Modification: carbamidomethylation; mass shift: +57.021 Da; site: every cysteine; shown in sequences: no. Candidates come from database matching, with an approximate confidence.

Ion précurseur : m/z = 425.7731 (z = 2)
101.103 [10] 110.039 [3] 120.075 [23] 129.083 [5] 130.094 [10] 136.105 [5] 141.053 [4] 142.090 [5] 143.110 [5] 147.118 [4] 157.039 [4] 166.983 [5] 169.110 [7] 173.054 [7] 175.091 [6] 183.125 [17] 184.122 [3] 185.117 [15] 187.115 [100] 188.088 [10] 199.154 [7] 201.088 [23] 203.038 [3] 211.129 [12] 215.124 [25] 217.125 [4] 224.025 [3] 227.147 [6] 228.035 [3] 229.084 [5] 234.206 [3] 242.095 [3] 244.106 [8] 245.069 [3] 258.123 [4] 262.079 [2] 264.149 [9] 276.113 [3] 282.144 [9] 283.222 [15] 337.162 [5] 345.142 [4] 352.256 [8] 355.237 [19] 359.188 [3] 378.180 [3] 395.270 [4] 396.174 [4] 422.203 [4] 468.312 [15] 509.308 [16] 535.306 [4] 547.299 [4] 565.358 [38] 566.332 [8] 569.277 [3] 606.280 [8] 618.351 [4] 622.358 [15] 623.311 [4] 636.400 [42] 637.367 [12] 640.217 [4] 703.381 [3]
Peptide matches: {"TIAPIIGR(+10.01)": "confident, 99%"}
Theoretical neutral mass: 849.5312 Da
Error: +0.6 ppm
Taxon: Homo sapiens
Precursor neutral mass: 849.532 Da
Fragment ions: 355.237 = y3, 468.312 = y4, 565.358 = y5, 636.400 = y6

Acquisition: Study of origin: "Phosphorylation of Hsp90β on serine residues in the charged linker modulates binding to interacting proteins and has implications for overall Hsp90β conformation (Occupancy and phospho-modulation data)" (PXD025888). Sample organism: Homo sapiens. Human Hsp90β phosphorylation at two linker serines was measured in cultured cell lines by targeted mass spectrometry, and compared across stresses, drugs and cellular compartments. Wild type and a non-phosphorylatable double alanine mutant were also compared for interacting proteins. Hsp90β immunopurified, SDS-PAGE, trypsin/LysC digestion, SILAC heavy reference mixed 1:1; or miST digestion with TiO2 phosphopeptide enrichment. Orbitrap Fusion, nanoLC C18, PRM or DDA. The instrument in this experiment was Orbitrap Fusion.